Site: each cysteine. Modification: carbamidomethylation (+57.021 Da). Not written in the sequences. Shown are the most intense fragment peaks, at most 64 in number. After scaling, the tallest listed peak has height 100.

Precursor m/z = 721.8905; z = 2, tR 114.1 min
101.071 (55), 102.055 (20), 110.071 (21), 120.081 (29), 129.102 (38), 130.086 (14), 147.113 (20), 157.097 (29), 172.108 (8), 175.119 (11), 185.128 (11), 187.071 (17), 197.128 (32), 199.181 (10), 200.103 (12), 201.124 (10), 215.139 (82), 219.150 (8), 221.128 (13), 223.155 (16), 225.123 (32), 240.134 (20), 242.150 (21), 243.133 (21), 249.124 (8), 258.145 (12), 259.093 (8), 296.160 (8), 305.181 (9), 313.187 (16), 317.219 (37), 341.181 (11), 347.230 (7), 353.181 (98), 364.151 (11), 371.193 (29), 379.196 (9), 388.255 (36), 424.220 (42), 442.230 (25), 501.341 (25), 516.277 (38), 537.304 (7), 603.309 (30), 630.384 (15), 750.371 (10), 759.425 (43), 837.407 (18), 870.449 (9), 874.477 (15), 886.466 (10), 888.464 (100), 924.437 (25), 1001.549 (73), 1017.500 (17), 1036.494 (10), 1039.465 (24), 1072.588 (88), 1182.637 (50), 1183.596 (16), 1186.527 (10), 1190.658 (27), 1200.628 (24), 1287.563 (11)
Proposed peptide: ELQALEEELAGLK [near certain, 99%]
Chemical formula: C63H107N15O23
Calculated monoisotopic mass: 1441.7664 Da
Precursor error: +0.0 ppm
Backbone bonds with an ion: 11 of 12
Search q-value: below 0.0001
Observed mass: 1441.766 Da
Explained peaks:
* 147.113 = y1
* 317.219 = y3
* 388.255 = y4
* 501.341 = y5
* 630.384 = y6
* 759.425 = y7
* 888.464 = y8
* 1001.549 = y9
* 1072.588 = y10
* 243.133 = b2
* 371.193 = b3
* 442.230 = b4
* 1183.596 = b11
* 129.102 = y1-H2O
* 130.086 = y1-NH3
* 870.449 = y8-H2O
* 1182.637 = y11-H2O
* 225.123 = b2-H2O
* 353.181 = b3-H2O
* 424.220 = b4-H2O
* 537.304 = b5-H2O
* 924.437 = b8-H2O
* 102.055 = a1
* 215.139 = a2
* 172.108 = internal QA-CO
* 185.128 = internal AL
* 200.103 = internal QA
* 242.150 = internal LQ
* 259.093 = internal EE
* 313.187 = internal LQA
* 101.071 = immonium Q

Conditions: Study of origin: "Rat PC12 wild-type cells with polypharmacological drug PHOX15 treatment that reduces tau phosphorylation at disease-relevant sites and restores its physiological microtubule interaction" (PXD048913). Organism: Rattus norvegicus. The peptides result from digestion with trypsin. Measured on Q Exactive.